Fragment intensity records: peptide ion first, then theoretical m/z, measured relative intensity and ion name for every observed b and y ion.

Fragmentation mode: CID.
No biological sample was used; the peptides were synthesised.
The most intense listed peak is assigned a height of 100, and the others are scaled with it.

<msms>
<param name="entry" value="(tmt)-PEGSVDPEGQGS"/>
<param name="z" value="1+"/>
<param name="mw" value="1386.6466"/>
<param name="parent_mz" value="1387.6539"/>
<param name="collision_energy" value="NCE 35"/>
<mz>456.266 513.287 600.319 699.387 814.414 1040.510 1097.531 1225.590 1282.611</mz>
<rel_int>5 2 6 6 100 10 2 9 5</rel_int>
<ion>"b(2)" "b(3)" "b(4)" "b(5)" "b(6)" "b(8)" "b(9)" "b(10)" "b(11)"</ion>
</msms>

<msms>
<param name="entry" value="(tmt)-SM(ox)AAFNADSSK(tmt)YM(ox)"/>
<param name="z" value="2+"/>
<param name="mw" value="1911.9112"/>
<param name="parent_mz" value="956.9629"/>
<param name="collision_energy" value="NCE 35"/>
<mz>792.908 860.439 874.440 1053.487</mz>
<rel_int>33 100 67 50</rel_int>
<ion>"b(11)²⁺" "y(5)" "b(12)²⁺" "b(8)"</ion>
</msms>

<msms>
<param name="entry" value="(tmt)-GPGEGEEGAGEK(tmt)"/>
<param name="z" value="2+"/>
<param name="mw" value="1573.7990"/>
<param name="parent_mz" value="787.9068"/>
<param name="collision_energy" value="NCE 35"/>
<mz>287.192 376.276 384.244 410.224 441.266 503.256 505.318 562.340 567.777 570.308 596.288 627.330 633.377 644.815 690.398 756.373 819.441 885.415 942.437 948.484 1005.505 1013.474 1070.495 1134.548 1191.569 1199.538 1288.622</mz>
<rel_int>20 52 3 2 12 1 12 47 1 71 1 14 18 55 100 79 46 67 16 11 92 25 13 9 9 49 41</rel_int>
<ion>"b(1)" "y(1)" "b(2)" "y(6)²⁺" "b(3)" "y(8)²⁺" "y(2)" "y(3)" "y(9)²⁺" "b(4)" "y(10)²⁺" "b(5)" "y(4)" "y(11)²⁺" "y(5)" "b(6)" "y(6)" "b(7)" "b(8)" "y(7)" "y(8)" "b(9)" "b(10)" "y(9)" "y(10)" "b(11)" "y(11)"</ion>
</msms>

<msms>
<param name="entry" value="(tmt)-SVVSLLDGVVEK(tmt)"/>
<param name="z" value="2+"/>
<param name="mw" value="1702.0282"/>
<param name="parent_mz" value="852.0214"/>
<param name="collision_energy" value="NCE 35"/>
<mz>317.202 376.276 416.271 505.318 515.339 602.371 604.387 703.455 715.455 760.477 828.539 875.504 943.566 988.588 1000.588 1099.656 1101.672 1188.704 1198.724 1287.772 1327.767 1386.841</mz>
<rel_int>8 22 17 17 22 21 23 11 26 100 32 30 86 27 12 21 13 31 13 18 12 6</rel_int>
<ion>"b(1)" "y(1)" "b(2)" "y(2)" "b(3)" "b(4)" "y(3)" "y(4)" "b(5)" "y(5)" "b(6)" "y(6)" "b(7)" "y(7)" "b(8)" "b(9)" "y(8)" "y(9)" "b(10)" "y(10)" "b(11)" "y(11)"</ion>
</msms>

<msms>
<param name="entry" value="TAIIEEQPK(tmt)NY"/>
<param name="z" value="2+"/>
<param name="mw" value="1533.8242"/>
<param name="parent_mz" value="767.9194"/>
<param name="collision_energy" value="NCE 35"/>
<mz>286.176 296.124 399.260 439.750 528.303 568.793 620.361 625.335 653.382 657.345 677.382 681.877 750.435 785.404 878.493 882.457 1007.536 1136.578 1239.715 1249.663</mz>
<rel_int>5 1 5 1 8 2 12 17 3 16 58 5 100 29 23 2 18 14 2 4</rel_int>
<ion>"b(3)" "y(2)" "b(4)" "y(5)²⁺" "b(5)" "y(7)²⁺" "b(9)²⁺" "y(8)²⁺" "y(3)" "b(6)" "b(10)²⁺" "y(9)²⁺" "y(4)" "b(7)" "y(5)" "b(8)" "y(6)" "y(7)" "b(9)" "y(8)"</ion>
</msms>

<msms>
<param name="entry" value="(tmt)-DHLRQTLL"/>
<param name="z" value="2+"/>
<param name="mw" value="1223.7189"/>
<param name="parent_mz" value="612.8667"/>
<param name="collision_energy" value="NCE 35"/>
<mz>245.186 345.197 346.234 376.224 440.254 440.772 474.292 482.256 490.777 547.319 595.340 630.393 743.477 751.441 879.500 880.536 980.547</mz>
<rel_int>2 93 23 13 6 8 38 53 21 92 33 9 10 8 4 100 3</rel_int>
<ion>"y(2)" "b(1)" "y(3)" "b(4)²⁺" "b(5)²⁺" "y(7)²⁺" "y(4)" "b(2)" "b(6)²⁺" "b(7)²⁺" "b(3)" "y(5)" "y(6)" "b(4)" "b(5)" "y(7)" "b(6)"</ion>
</msms>

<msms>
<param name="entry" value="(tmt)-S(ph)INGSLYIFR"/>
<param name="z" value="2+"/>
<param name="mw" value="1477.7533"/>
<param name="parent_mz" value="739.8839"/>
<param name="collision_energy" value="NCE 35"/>
<mz>322.187 397.169 428.240 435.271 485.261 510.253 598.335 624.296 711.419 768.349 798.451 855.472 881.433 969.515 1044.496 1082.599 1157.581 1304.649</mz>
<rel_int>22 36 3 31 2 3 50 37 88 3 23 67 13 83 33 100 30 19</rel_int>
<ion>"y(2)" "b(1)" "y(7)²⁺" "y(3)" "y(8)²⁺" "b(2)" "y(4)" "b(3)" "y(5)" "b(5)" "y(6)" "y(7)" "b(6)" "y(8)" "b(7)" "y(9)" "b(8)" "b(9)"</ion>
</msms>

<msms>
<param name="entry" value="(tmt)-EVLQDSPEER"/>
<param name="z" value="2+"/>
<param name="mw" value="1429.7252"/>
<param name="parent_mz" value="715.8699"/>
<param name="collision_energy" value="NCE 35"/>
<mz>304.162 359.213 430.691 458.281 530.257 571.365 617.289 699.424 732.316 814.451 860.374 901.483 973.458 1072.527 1127.578 1256.621</mz>
<rel_int>13 9 2 10 4 10 96 8 3 100 4 13 9 8 16 6</rel_int>
<ion>"y(2)" "b(1)" "y(7)²⁺" "b(2)" "y(4)" "b(3)" "y(5)" "b(4)" "y(6)" "b(5)" "y(7)" "b(6)" "y(8)" "y(9)" "b(8)" "b(9)"</ion>
</msms>

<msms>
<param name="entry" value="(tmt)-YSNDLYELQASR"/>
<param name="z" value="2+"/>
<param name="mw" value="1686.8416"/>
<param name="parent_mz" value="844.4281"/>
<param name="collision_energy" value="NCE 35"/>
<mz>333.188 393.234 461.247 480.266 574.331 594.308 703.373 709.335 822.419 866.437 979.521 985.483 1094.548 1114.525 1208.591 1227.609 1295.623 1355.668 1426.705 1513.737</mz>
<rel_int>3 11 4 6 36 7 8 100 35 13 94 20 9 49 9 12 26 10 5 7</rel_int>
<ion>"y(3)" "b(1)" "y(4)" "b(2)" "y(5)" "b(3)" "y(6)" "b(4)" "b(5)" "y(7)" "y(8)" "b(6)" "y(9)" "b(7)" "y(10)" "b(8)" "y(11)" "b(9)" "b(10)" "b(11)"</ion>
</msms>

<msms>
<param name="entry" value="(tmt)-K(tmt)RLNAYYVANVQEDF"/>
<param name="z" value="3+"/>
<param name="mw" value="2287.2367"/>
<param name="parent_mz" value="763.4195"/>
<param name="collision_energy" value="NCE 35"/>
<mz>281.113 521.350 538.214 602.882 637.283 684.414 733.948 743.529 751.326 769.466 826.488 876.022 940.051 1004.573 1062.086</mz>
<rel_int>3 3 5 7 3 19 41 3 5 14 81 100 79 41 19</rel_int>
<ion>"y(2)" "b(5)²⁺" "y(4)" "b(6)²⁺" "y(5)" "b(7)²⁺" "b(8)²⁺" "b(2)" "y(6)" "b(9)²⁺" "b(10)²⁺" "b(11)²⁺" "b(12)²⁺" "b(13)²⁺" "b(14)²⁺"</ion>
</msms>